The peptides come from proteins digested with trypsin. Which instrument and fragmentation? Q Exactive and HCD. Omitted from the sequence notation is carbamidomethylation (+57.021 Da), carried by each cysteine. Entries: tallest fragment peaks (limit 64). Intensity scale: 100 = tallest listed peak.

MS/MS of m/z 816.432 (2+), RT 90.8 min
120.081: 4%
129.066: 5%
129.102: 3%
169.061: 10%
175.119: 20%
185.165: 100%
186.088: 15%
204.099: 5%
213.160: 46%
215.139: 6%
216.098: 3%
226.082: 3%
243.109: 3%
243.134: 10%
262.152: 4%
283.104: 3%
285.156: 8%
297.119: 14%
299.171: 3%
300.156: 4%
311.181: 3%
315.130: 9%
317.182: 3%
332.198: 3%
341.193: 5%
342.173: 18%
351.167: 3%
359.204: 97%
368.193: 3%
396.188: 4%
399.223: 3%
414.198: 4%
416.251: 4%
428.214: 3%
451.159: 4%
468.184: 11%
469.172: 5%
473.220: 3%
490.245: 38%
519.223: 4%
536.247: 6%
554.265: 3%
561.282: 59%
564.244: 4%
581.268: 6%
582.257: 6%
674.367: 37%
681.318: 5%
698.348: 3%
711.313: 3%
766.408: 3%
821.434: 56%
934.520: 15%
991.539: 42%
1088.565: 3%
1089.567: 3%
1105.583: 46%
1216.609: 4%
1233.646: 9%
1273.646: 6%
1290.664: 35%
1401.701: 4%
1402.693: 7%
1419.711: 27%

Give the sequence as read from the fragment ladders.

The precursor ion at m/z 816.432 carries charge 2+, so its neutral mass is 1630.849 Da.

We read the y series from the C-terminus, starting from water plus a proton (19.018):
y1 175.119: +156.101 = R
y2 262.152: +87.033 = S
y3 359.204: +97.052 = P
y4 490.245: +131.041 = M
y5 561.282: +71.037 = A
y6 674.367: +113.085 = L/I
y7 821.434: +147.067 = F
y8 934.520: +113.086 = L/I
y9 991.539: +57.019 = G
y10 1105.583: +114.044 = N
y11 1233.646: +128.063 = Q
y12 1290.664: +57.018 = G
y13 1419.711: +129.047 = E
From the final y ion to the full peptide (MH+): 212.15 = maybe L/I + V; order not shown

b series (read from the N-terminus; start 1.007, a proton):
b2 213.160: +212.153 = maybe L/I + V; order not shown
b? 399.223: +186.063 = maybe W, or A + D, or E + G; order not shown
b? 698.348: +299.125 = an unassigned stretch

Putting the steps together: [212.153 Da]EGQNGLFLAMPSR. This is not a full sequence. Read L as L or I.

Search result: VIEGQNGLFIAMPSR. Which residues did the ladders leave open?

212.153: VI, 212.152 by calculation
Calculated mass 1630.850 Da; observed 1630.849 Da.

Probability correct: 99%
Fragment matches:
- 175.119: y1
- 262.152: y2
- 359.204: y3
- 490.245: y4
- 561.282: y5
- 674.367: y6
- 821.434: y7
- 934.520: y8
- 991.539: y9
- 1105.583: y10
- 1233.646: y11
- 1290.664: y12
- 1419.711: y13
- 213.160: b2
- 399.223: b4
- 698.348: b7
- 341.193: y3-H2O
- 342.173: y3-NH3
- 473.220: y4-NH3
- 1088.565: y10-NH3
- 1216.609: y11-NH3
- 1401.701: y13-H2O
- 681.318: b7-NH3
- 185.165: a2
- 186.088: internal-GQ
- 215.139: internal-IE-CO
- 243.109: internal-QN
- 243.134: internal-IE
- 285.156: internal-NGL
- 297.119: internal-EGQ-H2O
- 300.156: internal-IEG
- 315.130: internal-EGQ
- 332.198: internal-FIA
- 428.214: internal-IEGQ
- 120.081: imm. F
- 1089.567: y10-NH3 iso1
- 1402.693: y13-H2O iso1